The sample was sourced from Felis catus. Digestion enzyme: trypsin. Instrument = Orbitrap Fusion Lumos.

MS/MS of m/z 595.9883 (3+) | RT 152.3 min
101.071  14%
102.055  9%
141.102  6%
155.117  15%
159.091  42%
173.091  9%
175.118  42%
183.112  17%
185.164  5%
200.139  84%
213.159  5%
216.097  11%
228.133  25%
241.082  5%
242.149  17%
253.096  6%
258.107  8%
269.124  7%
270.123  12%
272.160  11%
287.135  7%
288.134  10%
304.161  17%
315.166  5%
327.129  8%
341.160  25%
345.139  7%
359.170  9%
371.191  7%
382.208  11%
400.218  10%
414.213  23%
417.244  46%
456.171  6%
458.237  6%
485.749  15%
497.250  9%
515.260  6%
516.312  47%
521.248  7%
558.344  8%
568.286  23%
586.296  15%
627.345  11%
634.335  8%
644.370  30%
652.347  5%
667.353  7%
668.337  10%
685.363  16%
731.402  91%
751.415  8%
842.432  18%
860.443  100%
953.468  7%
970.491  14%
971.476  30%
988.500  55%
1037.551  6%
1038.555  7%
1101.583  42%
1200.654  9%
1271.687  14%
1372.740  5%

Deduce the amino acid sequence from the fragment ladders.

The uncharged mass of the precursor at m/z 595.9883 (3+) is 1784.943 Da.

Starting from water plus a proton (19.018), the y series reads from the C-terminus:
y1 175.118: +156.100 = R
y2 304.161: +129.043 = E
y3 417.244: +113.083 = L/I
y4 516.312: +99.068 = V
y5 644.370: +128.058 = Q
y6 731.402: +87.032 = S
y7 860.443: +129.041 = E
y8 988.500: +128.057 = Q
y9 1101.583: +113.083 = L/I
y10 1200.654: +99.071 = V
y11 1271.687: +71.033 = A
y12 1372.740: +101.053 = T
From the last y ion up to MH+: 413.21 = an unassigned stretch

b series (read from the N-terminus; start 1.007, a proton):
b2 228.133: +227.126 = a gap (could be A + R, or L/I + N, or Q + V, in either order)
b3 414.213: +186.080 = W
b4 515.260: +101.047 = T
b5 586.296: +71.036 = A
b6 685.363: +99.067 = V

So far the sequence reads [227.126]WTAVLQESQVLER, with masses in place of the unread parts. L stands for leucine or isoleucine, which have the same mass.

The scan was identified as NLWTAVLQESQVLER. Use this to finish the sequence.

227.126: NL, 227.127 by calculation
The whole peptide comes to 1784.942 Da, against 1784.943 measured.

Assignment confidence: 0.99
Peaks accounted for: imm Q (101.071) | imm E (102.055) | imm W (159.091) | TA internal (173.091) | y1 (175.118) | VL-28 internal (185.164) | a2 (200.139) | VL internal (213.159) | SQ internal (216.097) | b2 (228.133) | LQ internal (242.149) | QE internal (258.107) | WT-18 internal (270.123) | TAV internal (272.160) | y2-17 (287.135) | WT internal (288.134) | y2 (304.161) | SQV internal (315.166) | QES-18 internal (327.129) | WTA-18 internal (341.160) | QES internal (345.139) | WTA internal (359.170) | LQE internal (371.191) | y3-17 (400.218) | b3 (414.213) | y3 (417.244) | WTAV internal (458.237) | y8-18^2 (485.749) | b4-18 (497.250) | b4 (515.260) | y4 (516.312) | b5-18 (568.286) | b5 (586.296) | y5-17 (627.345) | y5 (644.370) | b6-18 (667.353) | b6-17 (668.337) | b6 (685.363) | y6 (731.402) | y7-18 (842.432) | y7 (860.443) | y8-18 (970.491) | y8-17 (971.476) | y8 (988.500) | y9 (1101.583) | y10 (1200.654) | y11 (1271.687) | y12 (1372.740)